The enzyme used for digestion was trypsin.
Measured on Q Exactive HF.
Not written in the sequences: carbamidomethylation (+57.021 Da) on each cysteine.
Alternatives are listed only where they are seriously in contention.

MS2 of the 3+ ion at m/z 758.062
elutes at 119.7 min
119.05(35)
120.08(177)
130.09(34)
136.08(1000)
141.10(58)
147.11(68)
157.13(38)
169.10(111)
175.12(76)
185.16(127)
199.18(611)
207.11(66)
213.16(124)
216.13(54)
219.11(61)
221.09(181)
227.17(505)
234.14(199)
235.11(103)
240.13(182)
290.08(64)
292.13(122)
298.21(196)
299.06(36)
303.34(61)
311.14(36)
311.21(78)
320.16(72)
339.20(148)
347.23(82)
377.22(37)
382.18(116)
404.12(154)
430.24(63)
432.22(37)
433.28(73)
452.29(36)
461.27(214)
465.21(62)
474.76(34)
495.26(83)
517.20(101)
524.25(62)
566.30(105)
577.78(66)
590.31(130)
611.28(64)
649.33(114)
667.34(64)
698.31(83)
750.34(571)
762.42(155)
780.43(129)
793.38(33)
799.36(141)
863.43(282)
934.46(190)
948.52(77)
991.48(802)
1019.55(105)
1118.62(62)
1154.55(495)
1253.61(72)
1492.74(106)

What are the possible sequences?
LIAYFATPAAVYGAICENLSK 0.99

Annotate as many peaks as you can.
120.08 → imm(F)
130.09 → y1-NH3+
136.08 → imm(Y)
141.10 → int(PA-CO)
147.11 → y1+
169.10 → int(PA)
199.18 → a2+
207.11 → int(AY-CO)
216.13 → y2-H2O+
219.11 → int(FA)
221.09 → int(YG)
227.17 → b2+
234.14 → y2+
235.11 → int(AY)
240.13 → int(PAA)
290.08 → int(CE)
292.13 → int(YGA)
298.21 → b3+
311.14 → int(YF)
320.16 → int(FAT)
339.20 → int(PAAV)
347.23 → y3+
382.18 → int(AYF)
404.12 → int(CEN)
432.22 → y7++
433.28 → a4+
461.27 → b4+
495.26 → int(IAYF)
517.20 → int(ICEN)
577.78 → y10++
590.31 → y5+
750.34 → y6+
762.42 → b7-H2O+
780.43 → b7+
863.43 → y7+
934.46 → y8+
948.52 → b9+
991.48 → y9+
1019.55 → b10+
1118.62 → b11+
1154.55 → y10+
1253.61 → y11+
1492.74 → y14+

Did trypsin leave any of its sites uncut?
It has none.